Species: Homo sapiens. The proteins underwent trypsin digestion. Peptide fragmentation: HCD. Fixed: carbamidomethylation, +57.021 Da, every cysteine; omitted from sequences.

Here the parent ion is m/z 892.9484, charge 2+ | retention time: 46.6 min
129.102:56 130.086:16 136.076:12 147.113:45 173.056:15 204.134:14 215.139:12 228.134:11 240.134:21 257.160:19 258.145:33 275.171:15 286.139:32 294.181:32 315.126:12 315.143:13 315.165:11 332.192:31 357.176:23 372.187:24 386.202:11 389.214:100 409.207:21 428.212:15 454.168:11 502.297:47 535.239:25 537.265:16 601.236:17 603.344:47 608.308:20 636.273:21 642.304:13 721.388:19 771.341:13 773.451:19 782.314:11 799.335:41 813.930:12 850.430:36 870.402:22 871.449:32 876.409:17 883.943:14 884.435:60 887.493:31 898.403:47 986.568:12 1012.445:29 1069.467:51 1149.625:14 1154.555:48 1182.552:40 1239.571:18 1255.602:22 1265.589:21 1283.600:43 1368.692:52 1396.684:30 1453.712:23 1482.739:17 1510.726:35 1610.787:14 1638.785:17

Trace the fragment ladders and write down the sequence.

The 2+ precursor at m/z 892.9484 corresponds to a neutral mass of 1783.882 Da.

y ions in order from the C-terminus, measured from water plus a proton (19.018):
y1 147.113: +128.095 = K
y2 275.171: +128.058 = Q
y3 332.192: +57.021 = G
y4 389.214: +57.022 = G
y5 502.297: +113.083 = L/I
y6 603.344: +101.047 = T
y8 773.451: +170.107 = perhaps A + V, or G + L/I (order unknown)
y9 887.493: +114.042 = N
y10 986.568: +99.075 = V
y11 1149.625: +163.057 = Y
End of the y ladder to MH+: 635.26 = a stretch of undetermined residues

Starting from a proton (1.007), the b series reads from the N-terminus:
b2 315.143: +314.136 = perhaps Q + W (order unknown)
b? 636.273: +321.130 = a stretch of undetermined residues
b? 799.335: +163.062 = Y
b? 898.403: +99.068 = V
b? 1012.445: +114.042 = N
b? 1069.467: +57.022 = G
b? 1182.552: +113.085 = L/I
b? 1283.600: +101.048 = T
b? 1396.684: +113.084 = L/I
b? 1453.712: +57.028 = G
b? 1510.726: +57.014 = G
b? 1638.785: +128.059 = Q
What is left from the last b ion to MH+ less water: 128.09 = K

These singly charged ions give only part of the sequence: [314.136 Da][321.130 Da]YVNGLTLGGQK. I and L are not distinguished.

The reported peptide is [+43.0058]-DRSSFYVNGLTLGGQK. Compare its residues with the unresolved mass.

- [+43.0058]-DR: calculated 314.134, observed 314.136
- SSF: calculated 321.132, observed 321.130
Total: 1783.885 Da calculated, 1783.882 Da from the precursor.

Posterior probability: 0.99
Assignments:
m/z 147.113: y1
m/z 275.171: y2
m/z 332.192: y3
m/z 389.214: y4
m/z 502.297: y5
m/z 603.344: y6
m/z 773.451: y8
m/z 887.493: y9
m/z 986.568: y10
m/z 1149.625: y11
m/z 813.930: y15(2+)
m/z 315.143: b2
m/z 636.273: b5
m/z 799.335: b6
m/z 898.403: b7
m/z 1012.445: b8
m/z 1069.467: b9
m/z 535.239: b9(2+)
m/z 1182.552: b10
m/z 1283.600: b11
m/z 642.304: b11(2+)
m/z 1396.684: b12
m/z 1453.712: b13
m/z 1510.726: b14
m/z 1638.785: b15
m/z 129.102: y1-H2O
m/z 130.086: y1-NH3
m/z 257.160: y2-H2O
m/z 258.145: y2-NH3
m/z 315.165: y3-NH3
m/z 372.187: y4-NH3
m/z 782.314: b6-NH3
m/z 1265.589: b11-H2O
m/z 771.341: a6
m/z 1154.555: a10
m/z 1255.602: a11
m/z 1368.692: a12
m/z 1482.739: a14
m/z 1610.787: a15
m/z 883.943: p-H2O(2+)
m/z 884.435: p-NH3(2+)
m/z 215.139: internal LT
m/z 228.134: internal LGG
m/z 386.202: internal NGLT
m/z 136.076: immonium Y